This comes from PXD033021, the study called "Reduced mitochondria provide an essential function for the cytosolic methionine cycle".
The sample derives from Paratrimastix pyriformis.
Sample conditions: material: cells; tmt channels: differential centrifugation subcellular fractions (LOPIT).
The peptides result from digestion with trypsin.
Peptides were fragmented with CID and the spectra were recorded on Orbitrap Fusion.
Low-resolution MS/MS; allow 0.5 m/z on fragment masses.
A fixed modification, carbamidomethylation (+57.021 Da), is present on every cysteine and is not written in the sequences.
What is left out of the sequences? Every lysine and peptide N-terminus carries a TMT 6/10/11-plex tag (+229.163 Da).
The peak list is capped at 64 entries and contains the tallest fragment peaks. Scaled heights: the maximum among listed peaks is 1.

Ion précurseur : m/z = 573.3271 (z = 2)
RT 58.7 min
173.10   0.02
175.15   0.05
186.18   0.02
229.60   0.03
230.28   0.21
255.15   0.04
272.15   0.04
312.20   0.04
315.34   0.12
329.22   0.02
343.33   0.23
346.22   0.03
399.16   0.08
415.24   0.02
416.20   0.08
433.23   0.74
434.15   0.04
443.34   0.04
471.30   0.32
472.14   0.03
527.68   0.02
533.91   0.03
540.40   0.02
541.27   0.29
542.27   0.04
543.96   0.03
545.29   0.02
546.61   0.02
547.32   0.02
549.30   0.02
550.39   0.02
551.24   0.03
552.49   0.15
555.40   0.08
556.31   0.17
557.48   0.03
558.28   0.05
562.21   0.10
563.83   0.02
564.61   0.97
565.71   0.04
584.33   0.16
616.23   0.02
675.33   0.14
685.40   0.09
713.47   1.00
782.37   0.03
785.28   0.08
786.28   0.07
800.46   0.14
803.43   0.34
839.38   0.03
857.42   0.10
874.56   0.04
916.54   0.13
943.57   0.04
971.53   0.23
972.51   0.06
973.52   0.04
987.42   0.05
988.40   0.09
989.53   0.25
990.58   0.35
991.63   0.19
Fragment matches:
- b4, 713.47
- prec-18^2, 564.61
- y4, 433.23
- y7, 803.43
- b2, 471.30
- b1, 343.33
- b7, 971.53
- a3, 556.31
- b3, 584.33
- b5, 800.46
- y6, 675.33
- a1, 315.34
- y5, 562.21
- b6, 857.42
- a4, 685.40
- y7-18, 785.28
- y4-17, 416.20
- b7 isotope, 972.51
- y1, 175.15
- y4 isotope, 434.15
- y2-17, 272.15
- a2, 443.34
- a7, 943.57
- b6-18, 839.38
- b2 isotope, 472.14
- b5-18, 782.37
- y3, 346.22
- y4-18, 415.24
- y5-17, 545.29
Top candidate: LQIESGNR (99%)
Formula: C45[13C]4H85N14[15N]O16; Calculated monoisotopic mass: 1144.6403 Da; Error: -0.6 ppm; Backbone bonds with an ion: 7 of 7; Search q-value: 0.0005; Protein: Splicing factor 3A subunit 1 (PAPYR_782, A0ABQ8UUG1); Location: 198-205; Protein's organism: Paratrimastix pyriformis; Observed mass: 1144.640 Da